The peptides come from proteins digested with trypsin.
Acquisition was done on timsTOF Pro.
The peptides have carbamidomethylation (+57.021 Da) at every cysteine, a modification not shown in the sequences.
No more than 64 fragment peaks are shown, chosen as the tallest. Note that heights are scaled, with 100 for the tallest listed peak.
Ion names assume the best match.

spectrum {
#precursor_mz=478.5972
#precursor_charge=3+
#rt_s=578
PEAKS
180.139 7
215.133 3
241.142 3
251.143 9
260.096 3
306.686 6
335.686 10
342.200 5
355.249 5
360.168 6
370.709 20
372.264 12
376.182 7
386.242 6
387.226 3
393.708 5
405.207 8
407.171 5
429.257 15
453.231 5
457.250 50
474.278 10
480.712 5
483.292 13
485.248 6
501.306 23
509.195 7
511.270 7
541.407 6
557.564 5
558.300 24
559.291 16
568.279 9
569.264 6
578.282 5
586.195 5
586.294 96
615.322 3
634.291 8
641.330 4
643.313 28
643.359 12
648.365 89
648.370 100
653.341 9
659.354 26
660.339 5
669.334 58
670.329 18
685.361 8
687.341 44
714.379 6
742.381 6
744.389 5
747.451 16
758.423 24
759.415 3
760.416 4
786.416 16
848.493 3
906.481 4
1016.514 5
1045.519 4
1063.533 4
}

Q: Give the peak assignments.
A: {"y3 +KPK": 372.264, "y4 +E": 501.306, "y5 +F": 648.370, "y6 +V": 747.451, "y7 +T": 848.493, "b5": 457.250, "b6 +E": 586.294, "b7 +T": 687.341, "b8 +V": 786.416, "b8++": 393.708, "y4-H2O": 483.292, "b6-H2O": 568.279, "b6-NH3": 569.264, "b7-H2O": 669.334, "a5": 429.257, "a6": 558.300, "a7": 659.354, "a8": 758.423}

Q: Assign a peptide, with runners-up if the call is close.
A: ARTGAETVFEKPK (99%)

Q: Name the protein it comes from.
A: Musculoskeletal embryonic nuclear protein 1 (JEQ12_008386, A0A835ZMR7), residues 65 to 77; the same sequence is also encoded elsewhere (other genes: 1).

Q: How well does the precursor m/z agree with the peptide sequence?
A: The expected m/z is 478.5964, making the error +1.6 ppm.

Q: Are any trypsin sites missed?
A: 1, after R2.

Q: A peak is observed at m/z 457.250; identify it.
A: That peak, m/z 457.250, is b5: the first 5 residues (ARTGA), charge 1+.